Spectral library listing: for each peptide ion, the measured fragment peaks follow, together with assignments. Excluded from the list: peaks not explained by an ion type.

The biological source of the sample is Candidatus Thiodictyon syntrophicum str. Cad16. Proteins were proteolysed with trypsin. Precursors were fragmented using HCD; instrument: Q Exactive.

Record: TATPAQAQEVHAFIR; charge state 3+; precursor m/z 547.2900
141.102 23 [int(PA-CO)] | 145.097 78 [a2+] | 169.097 25 [int(PA)] | 173.092 100 [b2+] | 175.119 33 [y1+] |
181.097 8 [int(TP-H2O)] | 199.107 9 [int(TP)] | 200.103 27 [int(AQ)] | 274.141 9 [b3+] | 297.156 51 [int(PAQ)] |
322.187 24 [y5++] | 368.192 8 [int(PAQA)] | 435.272 29 [y3+] | 456.246 30 [y12+++] | 456.580 33 [y12+++ M+1] |
506.310 68 [y4+] | 535.791 35 [y9++] | 590.815 23 [y10-H2O++] | 591.309 39 [y10-NH3++] | 635.338 23 [y11++] |
635.840 26 [y11++ M+1] | 643.368 97 [y5+] | 683.865 56 [y12++] | 684.367 60 [y12++ M+1] | 742.437 45 [y6+] |
871.484 45 [y7+] | 999.542 39 [y8+] | 1070.571 55 [y9+]
Assignment confidence: near certain

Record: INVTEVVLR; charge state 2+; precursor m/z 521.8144
175.119 10 [y1+] | 183.113 21 [int(VT-H2O)] | 200.140 6 [a2+] | 201.123 8 [int(VT)] | 211.108 8 [b2-NH3+] |
228.134 71 [b2+] | 288.203 6 [y2+] | 387.271 20 [y3+] | 411.225 6 [b4-NH3+] | 444.209 7 [int(NVTE)] |
486.340 29 [y4+] | 615.382 61 [y5+] | 716.430 100 [y6+] | 815.499 91 [y7+] | 912.518 8 [y8-NH3+] |
929.545 39 [y8+]
Assignment confidence: near certain

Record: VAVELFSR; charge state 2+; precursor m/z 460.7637
120.081 8 [imm(F)] | 143.118 59 [a2+] | 171.112 84 [b2+] | 201.123 18 [int(VE-CO)] | 229.118 23 [int(VE)] |
262.150 14 [y2+] | 270.180 13 [b3+] | 409.220 20 [y3+] | 522.303 92 [y4+] | 651.346 100 [y5+] |
750.415 96 [y6+] | 821.451 43 [y7+]
Assignment confidence: near certain

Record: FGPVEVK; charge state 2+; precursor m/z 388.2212
120.081 100 [imm(F)] | 129.102 12 [y1-H2O+] | 130.086 48 [y1-NH3+] | 147.113 12 [y1+] | 169.134 11 [int(PV-CO)] |
177.102 23 [a2+] | 197.129 8 [int(PV)] | 205.097 11 [b2+] | 246.181 34 [y2+] | 254.151 5 [int(GPV)] |
286.176 53 [y5++] | 326.170 21 [int(PVE)] | 357.213 6 [y3-H2O+] | 375.223 9 [y3+] | 383.193 8 [int(GPVE)] |
474.293 11 [y4+] | 571.346 25 [y5+] | 628.368 38 [y6+]
Assignment confidence: near certain

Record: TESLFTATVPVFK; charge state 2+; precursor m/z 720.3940
120.081 18 [imm(F)] | 197.129 16 [int(VP)] | 203.103 20 [a2+] | 231.098 30 [b2+] | 249.123 12 [int(FT)] |
294.181 17 [y2+] | 300.120 20 [b3-H2O+] | 318.130 22 [b3+] | 490.302 100 [y4+] | 761.454 19 [y7+] |
862.503 27 [y8+]
Assignment confidence: near certain